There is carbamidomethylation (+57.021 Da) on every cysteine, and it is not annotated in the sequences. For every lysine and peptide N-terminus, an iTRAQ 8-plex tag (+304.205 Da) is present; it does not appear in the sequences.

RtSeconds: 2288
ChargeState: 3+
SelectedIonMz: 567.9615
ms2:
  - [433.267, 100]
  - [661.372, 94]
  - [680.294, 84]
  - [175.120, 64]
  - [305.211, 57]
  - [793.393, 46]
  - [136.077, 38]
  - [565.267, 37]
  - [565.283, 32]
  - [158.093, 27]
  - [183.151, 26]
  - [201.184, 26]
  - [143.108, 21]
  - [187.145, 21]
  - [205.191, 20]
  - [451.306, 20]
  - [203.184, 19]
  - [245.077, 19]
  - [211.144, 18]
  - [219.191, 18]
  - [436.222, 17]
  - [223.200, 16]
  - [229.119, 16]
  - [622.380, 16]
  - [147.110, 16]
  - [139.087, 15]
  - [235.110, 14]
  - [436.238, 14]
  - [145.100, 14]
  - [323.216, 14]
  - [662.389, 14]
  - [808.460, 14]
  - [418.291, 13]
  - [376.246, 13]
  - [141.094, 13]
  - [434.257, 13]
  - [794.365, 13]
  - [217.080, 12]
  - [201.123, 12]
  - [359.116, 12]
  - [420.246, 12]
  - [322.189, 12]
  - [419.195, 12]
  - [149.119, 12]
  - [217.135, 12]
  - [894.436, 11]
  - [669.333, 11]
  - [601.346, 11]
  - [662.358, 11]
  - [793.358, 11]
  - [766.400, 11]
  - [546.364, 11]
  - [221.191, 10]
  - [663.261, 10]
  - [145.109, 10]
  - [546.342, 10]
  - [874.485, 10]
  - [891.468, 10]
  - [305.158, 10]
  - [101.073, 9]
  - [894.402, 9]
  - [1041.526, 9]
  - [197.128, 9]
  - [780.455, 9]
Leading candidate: QLDFTIDENFR (0.99)
Mods: only the fixed ones
Molecular formula: C69[13C]7H116N19[15N]O24
Calculated mass: 1700.8677 Da
Explained intensity: 45%
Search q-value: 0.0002
Observed mass: 1700.863 Da
Annotation: 101.073 imm Q; 158.093 y1-NH3; 175.120 y1; 201.123 internal LD-CO; 229.119 internal LD; 245.077 internal DE; 305.158 y2-NH3; 322.189 y2; 433.267 b1; 436.238 y3; 546.364 b2; 565.267 y4; 661.372 b3; 663.261 y5-NH3; 680.294 y5; 780.455 a4; 793.393 y6; 808.460 b4; 894.436 y7

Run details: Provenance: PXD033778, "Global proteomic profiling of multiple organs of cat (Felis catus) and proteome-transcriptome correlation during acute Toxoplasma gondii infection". Sample from Felis catus. Sample details: time: 7 days post-infection. Protein cleavage by trypsin. Acquisition was done on TripleTOF 5600.